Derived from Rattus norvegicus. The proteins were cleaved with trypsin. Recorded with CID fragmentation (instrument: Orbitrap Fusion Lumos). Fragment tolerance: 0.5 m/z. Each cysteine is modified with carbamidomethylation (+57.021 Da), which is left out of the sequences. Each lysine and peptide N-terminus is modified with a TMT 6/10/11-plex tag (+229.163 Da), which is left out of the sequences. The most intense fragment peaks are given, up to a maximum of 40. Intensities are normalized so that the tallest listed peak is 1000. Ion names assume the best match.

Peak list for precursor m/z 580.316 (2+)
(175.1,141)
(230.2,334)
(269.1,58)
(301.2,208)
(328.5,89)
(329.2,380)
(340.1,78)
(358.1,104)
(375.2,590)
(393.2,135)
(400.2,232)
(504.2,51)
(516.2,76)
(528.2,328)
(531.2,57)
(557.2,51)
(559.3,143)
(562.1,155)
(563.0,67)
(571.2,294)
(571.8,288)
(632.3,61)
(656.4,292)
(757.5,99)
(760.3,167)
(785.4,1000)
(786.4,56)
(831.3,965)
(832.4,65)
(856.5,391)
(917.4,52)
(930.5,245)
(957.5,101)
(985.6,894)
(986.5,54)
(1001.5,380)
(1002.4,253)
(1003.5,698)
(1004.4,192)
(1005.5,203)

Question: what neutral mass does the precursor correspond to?
It is 1158.617 Da, since (m/z − 1.00728) × 2 gives that value.

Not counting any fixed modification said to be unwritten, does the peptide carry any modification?
No.

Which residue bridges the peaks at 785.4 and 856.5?
The gap amounts to 71.1; the matching residue is alanine (A) at residue mass 71.0.

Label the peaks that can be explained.
b5 785.4
y7 831.3
b7 985.6
y3 375.2
b6 856.5
b1 329.2
b3 528.2
prec-H2O^2 571.2
b4 656.4
b2 400.2
a1 301.2
y6 760.3
y1 175.1
y3-NH3 358.1
a7 957.5
a5 757.5
y7 isotope 832.4
y5 632.3
b5 isotope 786.4
b7 isotope 986.5
y4 504.2

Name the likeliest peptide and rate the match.
VAQQEAER [0.99]

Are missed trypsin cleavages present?
No site was missed.

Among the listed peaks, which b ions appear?
b1, b2, b3, b4, b5, b6 and b7.